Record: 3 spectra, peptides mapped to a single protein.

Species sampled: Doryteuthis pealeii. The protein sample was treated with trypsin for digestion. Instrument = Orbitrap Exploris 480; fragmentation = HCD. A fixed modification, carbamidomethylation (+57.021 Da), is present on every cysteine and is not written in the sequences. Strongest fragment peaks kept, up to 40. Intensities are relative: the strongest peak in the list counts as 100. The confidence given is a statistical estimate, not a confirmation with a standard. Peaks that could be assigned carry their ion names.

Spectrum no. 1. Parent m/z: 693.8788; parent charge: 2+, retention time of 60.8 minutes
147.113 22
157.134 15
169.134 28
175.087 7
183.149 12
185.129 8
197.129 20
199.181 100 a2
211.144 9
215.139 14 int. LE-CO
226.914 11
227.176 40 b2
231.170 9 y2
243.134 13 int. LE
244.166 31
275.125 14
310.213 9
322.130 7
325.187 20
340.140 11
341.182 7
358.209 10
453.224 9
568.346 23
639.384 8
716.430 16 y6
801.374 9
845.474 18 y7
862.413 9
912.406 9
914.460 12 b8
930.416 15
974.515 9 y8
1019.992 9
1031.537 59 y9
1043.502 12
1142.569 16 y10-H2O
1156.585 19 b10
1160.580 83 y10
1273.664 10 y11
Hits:
- LLEGEESRIELV (confidence 99%)

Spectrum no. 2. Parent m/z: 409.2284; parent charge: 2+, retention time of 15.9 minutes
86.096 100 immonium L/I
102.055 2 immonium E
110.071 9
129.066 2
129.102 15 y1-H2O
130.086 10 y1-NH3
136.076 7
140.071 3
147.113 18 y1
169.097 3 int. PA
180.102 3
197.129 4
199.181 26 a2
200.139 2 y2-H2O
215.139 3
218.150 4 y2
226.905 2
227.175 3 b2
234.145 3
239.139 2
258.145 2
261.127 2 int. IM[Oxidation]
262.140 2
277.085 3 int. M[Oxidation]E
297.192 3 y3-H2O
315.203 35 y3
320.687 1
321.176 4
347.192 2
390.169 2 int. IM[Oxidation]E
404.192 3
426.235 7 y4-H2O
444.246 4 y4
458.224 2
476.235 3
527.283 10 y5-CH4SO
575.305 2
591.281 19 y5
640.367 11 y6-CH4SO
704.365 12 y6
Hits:
- IIM[Oxidation]EPAK (confidence 99%)

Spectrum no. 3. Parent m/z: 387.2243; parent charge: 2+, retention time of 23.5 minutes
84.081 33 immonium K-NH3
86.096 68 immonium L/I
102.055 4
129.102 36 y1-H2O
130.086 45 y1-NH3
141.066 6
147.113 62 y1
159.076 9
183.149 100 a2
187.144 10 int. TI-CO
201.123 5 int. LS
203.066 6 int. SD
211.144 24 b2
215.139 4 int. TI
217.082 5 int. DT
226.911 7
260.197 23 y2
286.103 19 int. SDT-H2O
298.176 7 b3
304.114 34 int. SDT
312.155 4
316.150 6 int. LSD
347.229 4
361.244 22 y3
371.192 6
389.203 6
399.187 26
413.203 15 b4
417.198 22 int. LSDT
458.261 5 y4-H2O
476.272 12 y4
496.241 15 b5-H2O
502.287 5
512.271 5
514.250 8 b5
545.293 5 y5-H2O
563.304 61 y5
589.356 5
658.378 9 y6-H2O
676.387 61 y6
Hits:
- PLSDTIK (confidence 99%)

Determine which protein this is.
Neurofilament protein (NF220, Q25388).

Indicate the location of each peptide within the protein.
LLEGEESRIELV (441-452), PLSDTIK (682-688), IIMEPAK (805-811).

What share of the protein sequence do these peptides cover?
26 of the 1200 residues, or 2%.